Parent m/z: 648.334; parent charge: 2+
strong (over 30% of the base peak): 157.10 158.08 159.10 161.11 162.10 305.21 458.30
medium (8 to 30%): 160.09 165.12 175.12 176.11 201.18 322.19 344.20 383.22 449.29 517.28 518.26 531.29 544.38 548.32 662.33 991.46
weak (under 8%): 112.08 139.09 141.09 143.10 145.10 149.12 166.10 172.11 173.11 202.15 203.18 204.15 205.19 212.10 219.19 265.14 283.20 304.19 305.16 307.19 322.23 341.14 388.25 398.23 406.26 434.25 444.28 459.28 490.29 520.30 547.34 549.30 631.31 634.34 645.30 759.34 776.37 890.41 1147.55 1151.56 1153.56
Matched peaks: {"y(1)": 175.12, "y(2)": 322.19, "y(5)": 662.33, "y(6)": 776.37, "y(7)": 890.41, "b(1)": 406.26, "b(2)": 520.30, "b(3)": 634.34, "y(2)-17": 305.16, "y(5)-17": 645.30, "y(6)-17": 759.34, "whole tag": 305.21}
Sequence: (+304.21)-TNNPNQ(+0.98)FR [more likely than not]

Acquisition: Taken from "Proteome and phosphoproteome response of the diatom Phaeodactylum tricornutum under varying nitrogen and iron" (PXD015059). The sample was prepared from Phaeodactylum tricornutum. Recorded for this sample: material: cells. Enzyme: trypsin. MS used: LTQ Orbitrap Velos.